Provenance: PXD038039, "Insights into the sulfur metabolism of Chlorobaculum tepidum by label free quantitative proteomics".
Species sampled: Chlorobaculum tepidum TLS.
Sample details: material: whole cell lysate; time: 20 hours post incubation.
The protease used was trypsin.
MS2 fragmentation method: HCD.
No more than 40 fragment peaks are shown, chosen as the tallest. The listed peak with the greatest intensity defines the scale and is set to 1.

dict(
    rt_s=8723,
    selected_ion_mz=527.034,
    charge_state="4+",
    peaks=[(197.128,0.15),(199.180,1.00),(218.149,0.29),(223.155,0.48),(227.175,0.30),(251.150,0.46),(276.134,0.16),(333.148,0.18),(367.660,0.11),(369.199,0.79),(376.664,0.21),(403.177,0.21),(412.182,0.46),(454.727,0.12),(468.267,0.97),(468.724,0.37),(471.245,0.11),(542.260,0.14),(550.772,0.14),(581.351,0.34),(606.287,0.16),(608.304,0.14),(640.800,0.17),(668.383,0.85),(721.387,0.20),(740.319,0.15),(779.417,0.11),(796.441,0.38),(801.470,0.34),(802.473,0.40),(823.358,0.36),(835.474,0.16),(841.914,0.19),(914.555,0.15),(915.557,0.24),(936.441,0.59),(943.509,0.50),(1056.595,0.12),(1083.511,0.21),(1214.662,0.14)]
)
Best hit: LLPVDSEHSAIFQSLVGHR
Probability correct: 0.99
Modified residues: none; Theoretical neutral mass: 2104.1065 Da; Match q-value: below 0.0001; Protein: 1-deoxy-D-xylulose 5-phosphate reductoisomerase (dxr, Q8KG43); Protein positions: 144-162; Species: Chlorobaculum tepidum; Precursor neutral mass: 2104.107 Da; Order not shown by the fragments: P3-V4, D5-H8, S9-A10, G17-R19
Peak identities: 197.128 int PV, 199.180 a2, 227.175 b2, 276.134 int FQ, 369.199 y3, 468.267 y4, 581.351 y5, 668.383 y6, 779.417 y7-17, 796.441 y7, 841.914 y15(2+), 943.509 y8, 1056.595 y9, 1214.662 y11
Probable co-eluting peptide: HLLEDLLAK, 2+, precursor 526.31. Ions: 218.149 y2, 251.150 b2, 608.304 b5, 721.387 b6, 801.470 y7, 914.555 y8